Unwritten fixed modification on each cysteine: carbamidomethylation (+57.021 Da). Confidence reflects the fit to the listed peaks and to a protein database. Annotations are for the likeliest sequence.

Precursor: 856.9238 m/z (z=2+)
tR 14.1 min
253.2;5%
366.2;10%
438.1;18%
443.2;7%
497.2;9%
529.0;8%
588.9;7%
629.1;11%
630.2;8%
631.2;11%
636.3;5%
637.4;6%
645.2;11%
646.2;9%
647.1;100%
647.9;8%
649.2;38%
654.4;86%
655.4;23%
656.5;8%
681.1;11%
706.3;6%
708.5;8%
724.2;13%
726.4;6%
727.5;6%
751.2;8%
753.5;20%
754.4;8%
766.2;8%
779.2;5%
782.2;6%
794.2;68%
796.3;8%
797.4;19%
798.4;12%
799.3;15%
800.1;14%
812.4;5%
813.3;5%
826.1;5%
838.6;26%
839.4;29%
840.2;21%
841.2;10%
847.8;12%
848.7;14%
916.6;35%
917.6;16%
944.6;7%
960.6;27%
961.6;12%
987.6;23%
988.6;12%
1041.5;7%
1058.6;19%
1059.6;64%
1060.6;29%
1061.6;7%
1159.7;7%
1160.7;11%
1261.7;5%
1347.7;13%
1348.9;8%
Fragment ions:
- b2, 253.2
- b3, 366.2
- y6-H2O, 636.3
- y6, 654.4
- b7-H2O, 708.5
- b7, 726.4
- y7, 753.5
- y7 13C, 754.4
- b8, 797.4
- b8 13C, 798.4
- y8, 916.6
- y8 13C, 917.6
- b9, 960.6
- b9 13C, 961.6
- y9, 987.6
- y9 13C, 988.6
- y10, 1058.6
- b10, 1059.6
- b10 13C, 1060.6
- y11, 1159.7
- y13, 1347.7
- y13 13C, 1348.9
Candidate: DHISTTAAYVPHTSGR, 99%
PTMs: none
Molecular formula: C73H113N23O25
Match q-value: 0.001
From protein: 40S ribosomal protein S5 (LINJ_11_0960, A0A381MCG8)
Taxon: Leishmania infantum
Neutral mass: 1711.833 Da

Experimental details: The sample was taken from Leishmania infantum. Conditions of this sample: material: promastigote cells; genotype: 3xmyc-mCherry::CUL1 tagged; treatment: anti-myc pull-down, bait CUL1; extract: anti-myc immunoprecipitate, on-bead tryptic digest. Proteins were proteolysed with trypsin. Note that the data were acquired on LTQ Orbitrap Velos with CID fragmentation. MS2 resolution: low (0.5 m/z tolerance).